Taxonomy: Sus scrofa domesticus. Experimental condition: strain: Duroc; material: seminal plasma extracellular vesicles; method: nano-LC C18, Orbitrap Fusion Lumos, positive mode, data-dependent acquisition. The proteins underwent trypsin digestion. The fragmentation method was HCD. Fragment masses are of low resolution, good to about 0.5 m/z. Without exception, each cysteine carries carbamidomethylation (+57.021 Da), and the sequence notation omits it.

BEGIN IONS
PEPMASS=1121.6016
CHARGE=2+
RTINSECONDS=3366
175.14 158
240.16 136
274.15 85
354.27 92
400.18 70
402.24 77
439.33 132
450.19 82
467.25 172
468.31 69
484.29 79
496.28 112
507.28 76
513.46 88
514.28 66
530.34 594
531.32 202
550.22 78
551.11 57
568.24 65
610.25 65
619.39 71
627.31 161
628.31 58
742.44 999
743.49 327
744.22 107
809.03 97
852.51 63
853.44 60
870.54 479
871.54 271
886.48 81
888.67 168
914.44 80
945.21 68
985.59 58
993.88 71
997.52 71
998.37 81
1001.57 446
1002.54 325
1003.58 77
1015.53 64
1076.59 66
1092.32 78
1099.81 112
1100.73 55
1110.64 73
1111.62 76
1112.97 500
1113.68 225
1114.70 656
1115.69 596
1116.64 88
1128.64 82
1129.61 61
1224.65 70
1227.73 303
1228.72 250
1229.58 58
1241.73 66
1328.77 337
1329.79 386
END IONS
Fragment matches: 175.14 y1 +R, 274.15 y2 +V, 402.24 y3 +K, 530.34 y4 +Q, 742.44 y6 +PD, 870.54 y7 +K, 1001.57 y8 +M, 1114.70 y9 +L, 1227.73 y10 +I, 1328.77 y11 +T, 888.67 y14 2+ +CTW, 945.21 y15 2+ +L, 240.16 b2 +(pyro)-QK, 354.27 b3 +N, 467.25 b4 +L, 627.31 b5 +C, 914.44 b7 +TW, 1015.53 b8 +T, 1128.64 b9 +I, 1241.73 b10 +L, 852.51 y7-H2O, 450.19 b4-NH3, 610.25 b5-NH3, 997.52 b8-H2O, 998.37 b8-NH3, 1110.64 b9-H2O, 1111.62 b9-NH3, 1224.65 b10-NH3, 439.33 a4, 886.48 a7, 1112.97 precursor-H2O 2+, 468.31 b4 iso1, 531.32 y4 iso1, 743.49 y6 iso1, 871.54 y7 iso1, 1002.54 y8 iso1, 1129.61 b9 iso1, 1228.72 y10 iso1
Candidate peptides: {"(pyro)-QKNLCTWTILMKPDQKVR": 0.99}
PTMs: cyclisation to pyroglutamate on the N-terminus | Formula: C99H164N28O27S2 | Matched intensity: 73% | Bonds covered: 14 of 17 | Precursor neutral mass: 2241.189 Da